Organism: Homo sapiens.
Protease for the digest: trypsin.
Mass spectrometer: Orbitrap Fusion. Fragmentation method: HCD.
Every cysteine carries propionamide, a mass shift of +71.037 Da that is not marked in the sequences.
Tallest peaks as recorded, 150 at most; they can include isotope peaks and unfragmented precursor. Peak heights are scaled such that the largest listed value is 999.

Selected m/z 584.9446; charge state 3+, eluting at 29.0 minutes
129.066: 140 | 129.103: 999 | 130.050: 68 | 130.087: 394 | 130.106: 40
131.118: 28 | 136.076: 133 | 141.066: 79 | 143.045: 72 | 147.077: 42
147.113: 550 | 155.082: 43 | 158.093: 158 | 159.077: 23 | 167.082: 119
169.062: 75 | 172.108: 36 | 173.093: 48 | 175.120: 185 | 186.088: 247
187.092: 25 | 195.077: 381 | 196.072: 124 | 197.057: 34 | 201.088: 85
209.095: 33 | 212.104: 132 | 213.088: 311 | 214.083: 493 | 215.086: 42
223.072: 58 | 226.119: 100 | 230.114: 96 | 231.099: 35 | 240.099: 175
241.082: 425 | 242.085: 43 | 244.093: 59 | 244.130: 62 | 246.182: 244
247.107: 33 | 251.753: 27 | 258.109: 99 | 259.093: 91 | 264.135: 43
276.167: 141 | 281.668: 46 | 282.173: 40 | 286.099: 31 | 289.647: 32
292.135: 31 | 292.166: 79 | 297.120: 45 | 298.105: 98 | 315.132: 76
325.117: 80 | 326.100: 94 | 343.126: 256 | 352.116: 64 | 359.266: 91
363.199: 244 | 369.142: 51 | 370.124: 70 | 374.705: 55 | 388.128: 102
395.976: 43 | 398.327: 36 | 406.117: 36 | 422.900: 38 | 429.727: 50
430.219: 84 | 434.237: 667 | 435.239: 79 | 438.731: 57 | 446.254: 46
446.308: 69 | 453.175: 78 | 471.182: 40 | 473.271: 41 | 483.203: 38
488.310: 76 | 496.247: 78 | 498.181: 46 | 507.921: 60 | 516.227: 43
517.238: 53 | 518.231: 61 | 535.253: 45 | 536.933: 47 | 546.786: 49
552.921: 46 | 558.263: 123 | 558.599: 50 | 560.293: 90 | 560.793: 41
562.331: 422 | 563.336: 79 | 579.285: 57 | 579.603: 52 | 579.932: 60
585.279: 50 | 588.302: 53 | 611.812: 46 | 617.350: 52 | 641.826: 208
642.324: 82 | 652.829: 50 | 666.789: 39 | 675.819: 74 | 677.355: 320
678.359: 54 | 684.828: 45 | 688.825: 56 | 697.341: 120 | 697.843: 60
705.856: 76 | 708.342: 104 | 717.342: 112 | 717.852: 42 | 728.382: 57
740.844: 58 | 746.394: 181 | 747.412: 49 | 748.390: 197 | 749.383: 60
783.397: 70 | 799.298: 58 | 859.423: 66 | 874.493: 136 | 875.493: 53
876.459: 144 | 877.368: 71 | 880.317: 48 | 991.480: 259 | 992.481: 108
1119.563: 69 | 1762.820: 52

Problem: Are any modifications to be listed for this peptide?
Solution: Yes, record formylation on the N-terminus.

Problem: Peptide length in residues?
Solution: It has 15 residues.

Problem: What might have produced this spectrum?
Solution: [+27.9949]-NAEQYKDQADKASTR (high, 85%) / anything else (very low, 15%)

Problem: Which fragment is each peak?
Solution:
- imm(Y), 136.08
- internal-AS-H2O, 141.07
- b1+, 143.05
- y1-NH3+, 158.09
- internal-AS, 159.08
- internal-AE-CO, 173.09
- y1+, 175.12
- a2+, 186.09
- a2+ isotope, 187.09
- b2-H2O+, 196.07
- b2-NH3+, 197.06
- internal-AE, 201.09
- b2+, 214.08
- b2+ isotope, 215.09
- internal-EQ-CO, 230.11
- internal-EQ-H2O, 240.10
- internal-DQ, 244.09
- internal-KD, 244.13
- internal-EQ, 258.11
- y2+, 276.17
- y5++, 281.67
- internal-YK, 292.17
- a3+, 315.13
- b3-H2O+, 325.12
- b3-NH3+, 326.10
- b3+, 343.13
- y3+, 363.20
- y7++, 374.71
- y8-H2O++, 429.73
- y8-NH3++, 430.22
- y4+, 434.24
- y4+ isotope, 435.24
- y8++, 438.73
- b4-H2O+, 453.18
- b4+, 471.18
- y9++, 496.25
- internal-QYKD, 535.25
- y10++, 560.29
- y10++ isotope, 560.79
- y5+, 562.33
- y5+ isotope, 563.34
- y11++, 641.83
- y11++ isotope, 642.32
- y6+, 677.36
- y6+ isotope, 678.36
- y12-NH3++, 697.34
- y12-NH3++ isotope, 697.84
- y12++, 705.86
- y7+, 748.39
- y8-NH3+, 859.42
- y8+, 876.46
- b7+, 877.37
- y9+, 991.48
- y9+ isotope, 992.48
- y10+, 1119.56

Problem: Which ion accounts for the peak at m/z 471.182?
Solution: The annotation at m/z 471.182 is b4+, which stands for the first 4 residues (NAEQ), charge 1+.

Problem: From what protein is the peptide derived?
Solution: Myosin-9 (MYH9, P35579), residues 1857 to 1871.

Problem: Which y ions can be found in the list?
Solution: y1, y2, y3, y4, y5, y6, y7, y8, y9, y10, y11 and y12.